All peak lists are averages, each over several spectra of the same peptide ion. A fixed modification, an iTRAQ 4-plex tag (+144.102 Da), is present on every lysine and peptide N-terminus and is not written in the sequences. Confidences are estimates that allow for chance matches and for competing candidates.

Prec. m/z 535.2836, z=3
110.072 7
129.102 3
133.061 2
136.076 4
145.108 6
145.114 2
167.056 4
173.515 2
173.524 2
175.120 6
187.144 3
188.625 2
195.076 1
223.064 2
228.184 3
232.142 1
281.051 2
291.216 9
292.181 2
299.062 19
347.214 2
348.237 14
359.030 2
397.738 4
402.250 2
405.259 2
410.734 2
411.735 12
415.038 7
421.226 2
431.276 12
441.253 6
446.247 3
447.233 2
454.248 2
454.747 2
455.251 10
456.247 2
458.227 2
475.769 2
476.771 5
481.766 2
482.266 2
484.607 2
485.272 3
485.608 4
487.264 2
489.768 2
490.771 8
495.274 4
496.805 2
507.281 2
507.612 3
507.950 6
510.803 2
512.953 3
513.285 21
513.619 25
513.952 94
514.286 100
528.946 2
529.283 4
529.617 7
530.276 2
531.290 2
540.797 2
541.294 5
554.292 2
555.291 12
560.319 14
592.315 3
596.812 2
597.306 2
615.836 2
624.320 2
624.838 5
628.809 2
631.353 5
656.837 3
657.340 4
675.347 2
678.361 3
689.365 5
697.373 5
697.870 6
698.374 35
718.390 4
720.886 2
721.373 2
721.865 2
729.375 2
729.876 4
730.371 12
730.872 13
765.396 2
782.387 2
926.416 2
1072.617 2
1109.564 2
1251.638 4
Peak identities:
prec-CH4SO+++ iso1: 514.286
prec-CH4SO+++: 513.952
y4-CH4SO: 560.319
y2: 348.237
b7++: 555.291
b4++: 411.735
y3-CH4SO: 431.276
b5++: 455.251
y1: 291.216
b6++: 490.771
prec-NH3+++: 529.617
cleaved tag: 145.108
y9-CH4SO++: 624.838
y5-CH4SO: 631.353
y9++ iso1: 657.340
y3: 495.274
y6-CH4SO: 718.390
prec-H2O+++: 529.283
b5-H2O++: 446.247
y9++: 656.837
y8++: 592.315
b3++: 347.214
y4: 624.320
b8++: 628.809
b6-H2O++ iso1: 482.266
y6: 782.387
b1: 292.181
b6-H2O++: 481.766
b7: 1109.564
b2: 421.226
Top hit: FEKESAEM[Oxidation]GK (secure)
Monoisotopic mass: 1602.8289 Da
Matched intensity: 54%
Order not fixed by the main ion series: none

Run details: Biological source: Plasmodium falciparum. Fragmentation method: HCD.